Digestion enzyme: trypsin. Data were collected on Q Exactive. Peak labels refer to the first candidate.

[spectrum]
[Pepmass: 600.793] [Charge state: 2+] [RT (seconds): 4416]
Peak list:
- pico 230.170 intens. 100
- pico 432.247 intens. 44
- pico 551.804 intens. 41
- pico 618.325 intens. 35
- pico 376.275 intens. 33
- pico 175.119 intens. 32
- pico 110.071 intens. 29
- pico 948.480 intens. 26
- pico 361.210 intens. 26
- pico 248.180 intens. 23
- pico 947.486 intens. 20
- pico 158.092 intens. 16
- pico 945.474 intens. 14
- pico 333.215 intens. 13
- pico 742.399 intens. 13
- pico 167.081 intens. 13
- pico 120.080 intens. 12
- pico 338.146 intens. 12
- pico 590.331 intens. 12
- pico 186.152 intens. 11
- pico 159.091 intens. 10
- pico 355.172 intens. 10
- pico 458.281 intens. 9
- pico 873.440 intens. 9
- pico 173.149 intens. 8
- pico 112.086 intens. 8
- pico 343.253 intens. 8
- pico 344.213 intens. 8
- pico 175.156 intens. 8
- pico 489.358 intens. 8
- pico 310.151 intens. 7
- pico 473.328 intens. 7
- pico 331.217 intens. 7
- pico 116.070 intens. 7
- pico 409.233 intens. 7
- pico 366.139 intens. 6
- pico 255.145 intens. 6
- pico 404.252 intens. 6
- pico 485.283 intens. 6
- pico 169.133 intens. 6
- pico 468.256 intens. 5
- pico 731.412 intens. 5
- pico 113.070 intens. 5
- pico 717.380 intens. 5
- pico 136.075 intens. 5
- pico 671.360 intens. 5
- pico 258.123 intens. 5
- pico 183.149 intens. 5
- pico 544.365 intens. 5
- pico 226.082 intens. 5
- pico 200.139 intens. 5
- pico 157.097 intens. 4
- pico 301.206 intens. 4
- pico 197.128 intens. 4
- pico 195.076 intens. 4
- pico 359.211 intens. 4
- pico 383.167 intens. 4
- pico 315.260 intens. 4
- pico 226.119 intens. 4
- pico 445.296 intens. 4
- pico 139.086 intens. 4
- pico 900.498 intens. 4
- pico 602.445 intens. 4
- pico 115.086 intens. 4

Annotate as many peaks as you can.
[(175.12, "y1"), (361.21, "b1"), (432.25, "b2"), (618.33, "b3"), (731.41, "b4"), (158.09, "y1-NH3"), (485.28, "y4-H3PO4"), (671.36, "y5-H3PO4"), (742.40, "y6-H3PO4"), (333.22, "a1"), (404.25, "a2"), (590.33, "a3"), (551.80, "precursor-H3PO4++"), (112.09, "R-NH3 immonium"), (159.09, "W immonium"), (230.17, "whole tag")]

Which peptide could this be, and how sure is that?
[+229.1629]-MAWLS[+79.9663]QR (98%)

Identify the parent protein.
Metastasis-associated in colon cancer protein 1 (MACC1, Q6ZN28), residues 180 to 186.

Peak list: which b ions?
b1, b2, b3 and b4.